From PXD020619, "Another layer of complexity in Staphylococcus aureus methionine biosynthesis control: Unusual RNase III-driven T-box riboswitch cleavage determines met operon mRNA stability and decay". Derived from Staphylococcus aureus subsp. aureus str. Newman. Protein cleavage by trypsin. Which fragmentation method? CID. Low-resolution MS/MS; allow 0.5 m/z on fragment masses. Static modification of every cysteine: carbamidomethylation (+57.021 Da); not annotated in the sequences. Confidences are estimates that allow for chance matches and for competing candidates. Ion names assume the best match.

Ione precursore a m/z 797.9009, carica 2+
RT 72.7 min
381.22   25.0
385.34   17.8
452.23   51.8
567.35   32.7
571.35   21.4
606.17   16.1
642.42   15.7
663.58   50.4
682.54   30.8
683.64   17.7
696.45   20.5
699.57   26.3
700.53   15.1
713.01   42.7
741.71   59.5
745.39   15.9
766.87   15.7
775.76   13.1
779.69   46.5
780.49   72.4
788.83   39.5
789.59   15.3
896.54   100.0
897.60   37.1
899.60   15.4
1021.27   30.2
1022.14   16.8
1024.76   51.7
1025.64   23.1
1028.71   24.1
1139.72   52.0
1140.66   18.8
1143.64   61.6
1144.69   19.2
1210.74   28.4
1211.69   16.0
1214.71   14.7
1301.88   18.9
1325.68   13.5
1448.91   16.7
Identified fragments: 896.54 is y_8, 780.49 is b_8-H2O or y_7-NH3, 1143.64 is b_11, 741.71 is y_14^2, 1139.72 is y_10, 452.23 is y_4, 1024.76 is y_9, 663.58 is y_12^2, 713.01 is y_13^2, 788.83 is parent-H2O^2, 897.60 is y_8 13C, 567.35 is y_5, 1210.74 is y_11, 699.57 is b_7, 381.22 is y_3, 1028.71 is b_10, 1025.64 is y_9 13C, 571.35 is b_6, 696.45 is y_6, 1144.69 is b_11 13C, 1301.88 is b_13, 1140.66 is y_10 13C, 385.34 is b_4, 1448.91 is b_14, 606.17 is y_11^2, 1211.69 is y_11 13C, 899.60 is b_9, 700.53 is b_7 13C, 1214.71 is b_12, 1325.68 is y_12
Candidates, best first:
#1 LGVDADKVTEDASFK (confidence 99%)
Modified residues: none | Calculated mass: 1593.7886 Da | Precursor mass error: -0.9 ppm | Intensity explained: 82% | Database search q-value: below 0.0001 | Organism: Staphylococcus aureus | Observed mass: 1593.787 Da